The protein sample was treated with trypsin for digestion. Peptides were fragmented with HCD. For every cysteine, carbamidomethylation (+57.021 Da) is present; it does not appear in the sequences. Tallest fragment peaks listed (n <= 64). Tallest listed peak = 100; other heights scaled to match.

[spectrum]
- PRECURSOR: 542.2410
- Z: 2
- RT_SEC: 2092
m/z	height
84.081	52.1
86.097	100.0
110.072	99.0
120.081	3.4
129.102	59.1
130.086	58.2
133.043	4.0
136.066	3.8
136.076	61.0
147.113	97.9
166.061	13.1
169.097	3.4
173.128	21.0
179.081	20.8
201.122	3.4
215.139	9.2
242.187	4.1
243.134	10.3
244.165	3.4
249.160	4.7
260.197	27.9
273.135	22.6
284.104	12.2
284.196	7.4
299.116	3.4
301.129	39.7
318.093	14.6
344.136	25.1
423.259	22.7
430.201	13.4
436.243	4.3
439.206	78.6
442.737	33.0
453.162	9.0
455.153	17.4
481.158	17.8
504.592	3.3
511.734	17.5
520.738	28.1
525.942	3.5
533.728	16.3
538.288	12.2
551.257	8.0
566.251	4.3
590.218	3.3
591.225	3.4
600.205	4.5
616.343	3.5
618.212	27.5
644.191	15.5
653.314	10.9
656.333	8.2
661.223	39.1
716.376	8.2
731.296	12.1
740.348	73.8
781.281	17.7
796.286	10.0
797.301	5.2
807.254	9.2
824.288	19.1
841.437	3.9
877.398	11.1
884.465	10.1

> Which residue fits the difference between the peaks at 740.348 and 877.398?
Delta = 137.050; match: histidine (H) (residue mass 137.059).

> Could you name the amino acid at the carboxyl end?
The residue is lysine (K).

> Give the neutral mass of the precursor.
From (m/z − 1.00728) × 2 we get 1082.467 Da.

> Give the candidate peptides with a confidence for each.
(+43.01)-YHSDDYIK
Probability correct: 99%

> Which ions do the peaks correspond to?
immonium L/I at 86.097 | immonium H at 110.072 | y1 at 147.113 | y7++ at 439.206 | y6 at 740.348 | immonium Y at 136.076 | y1-H2O at 129.102 | y1-NH3 at 130.086 | immonium K-NH3 at 84.081 | b5 at 661.223 | y2 at 260.197 | b2 at 344.136 | y3 at 423.259 | a1 at 179.081 | b6 at 824.288 | int. SDDY at 481.158 | int. HSDD at 455.153 | parent-NH3++ at 533.728 | int. SDD at 318.093 | y7-H2O++ at 430.201 | y4 at 538.288 | y7 at 877.398 | y5 at 653.314 | a6 at 796.286 | y2-H2O at 242.187

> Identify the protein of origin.
Histone deacetylase 1 (HDAC1, Q13547), residues 67 to 74.

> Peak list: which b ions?
b2, b5 and b6.